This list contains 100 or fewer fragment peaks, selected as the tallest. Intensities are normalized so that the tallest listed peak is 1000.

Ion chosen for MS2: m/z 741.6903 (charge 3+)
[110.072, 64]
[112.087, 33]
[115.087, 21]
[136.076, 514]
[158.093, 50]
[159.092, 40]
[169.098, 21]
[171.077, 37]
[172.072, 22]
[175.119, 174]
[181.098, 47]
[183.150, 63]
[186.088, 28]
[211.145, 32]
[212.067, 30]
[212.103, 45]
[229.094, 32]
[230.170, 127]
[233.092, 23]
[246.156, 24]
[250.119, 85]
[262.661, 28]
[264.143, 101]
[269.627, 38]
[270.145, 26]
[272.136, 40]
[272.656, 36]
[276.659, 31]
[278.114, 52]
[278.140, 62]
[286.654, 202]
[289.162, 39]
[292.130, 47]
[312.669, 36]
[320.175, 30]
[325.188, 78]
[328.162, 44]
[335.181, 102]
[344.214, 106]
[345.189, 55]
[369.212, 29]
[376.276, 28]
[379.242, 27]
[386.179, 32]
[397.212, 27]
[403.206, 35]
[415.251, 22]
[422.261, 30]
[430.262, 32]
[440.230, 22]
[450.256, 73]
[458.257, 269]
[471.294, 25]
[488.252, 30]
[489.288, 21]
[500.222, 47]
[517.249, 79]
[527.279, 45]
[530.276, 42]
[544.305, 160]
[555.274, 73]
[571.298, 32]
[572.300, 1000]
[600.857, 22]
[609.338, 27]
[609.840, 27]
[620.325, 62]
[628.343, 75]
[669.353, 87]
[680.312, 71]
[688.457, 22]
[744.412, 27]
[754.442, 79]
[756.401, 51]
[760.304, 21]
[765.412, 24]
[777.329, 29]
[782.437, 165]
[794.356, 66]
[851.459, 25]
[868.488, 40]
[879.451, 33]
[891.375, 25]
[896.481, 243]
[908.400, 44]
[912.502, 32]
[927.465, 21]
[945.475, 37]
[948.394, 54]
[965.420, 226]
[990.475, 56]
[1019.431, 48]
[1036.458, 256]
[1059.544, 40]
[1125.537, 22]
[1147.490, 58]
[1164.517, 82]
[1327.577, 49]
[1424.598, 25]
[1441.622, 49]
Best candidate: [TMT6plex]-NNNPLNYQAGNNYNNNR (confident, 99%)
Calculated mass: 2222.0416 Da | Matched intensity: 71% | Backbone bonds with an ion: 16 of 16 | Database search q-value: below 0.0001 | Protein's organism: Drosophila melanogaster | Precursor neutral mass: 2222.049 Da | Order not shown by the fragments: none
Fragment ions: y1 +R 175.119, y2 +N 289.162, y3 +N 403.206, y4 +N 517.249, y5 +Y 680.312, y6 +N 794.356, y7 +N 908.400, y8 +G 965.420, y9 +A 1036.458, y10 +Q 1164.517, y11 +Y 1327.577, y12 +N 1441.622, b1 +[TMT6plex]-N 344.214, b2 +N 458.257, b3 +N 572.300, b4 +P 669.353, b5 +L 782.437, b6 +N 896.481, b7 +Y 1059.544, y1-NH3 158.093, y2-NH3 272.136, y3-NH3 386.179, y4-NH3 500.222, y6-NH3 777.329, y7-NH3 891.375, y8-NH3 948.394, y9-NH3 1019.431, y10-NH3 1147.490, y12-NH3 1424.598, b3-NH3 555.274, b5-NH3 765.412, b6-NH3 879.451, a2 430.262, a3 544.305, a5 754.442, a6 868.488, int. GN 172.072, int. PL-CO 183.150, int. PL 211.145, int. NP 212.103, int. NN 229.094, int. NY-CO 250.119, int. NY 278.114, int. YQ 292.130, int. NPL 325.188, int. PLNY 488.252, immonium R-NH3 112.087, immonium Y 136.076, tag ion 230.170

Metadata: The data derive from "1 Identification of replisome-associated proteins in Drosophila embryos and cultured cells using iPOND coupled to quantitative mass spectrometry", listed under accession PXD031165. The sample originates from Drosophila melanogaster. Experimental condition: extract: iPOND streptavidin pull-down of EdU-labelled nascent chromatin; multiplexed conditions: EdU pulse and thymidine chase replicates. The sample was digested using trypsin. Fragment ions were generated by HCD.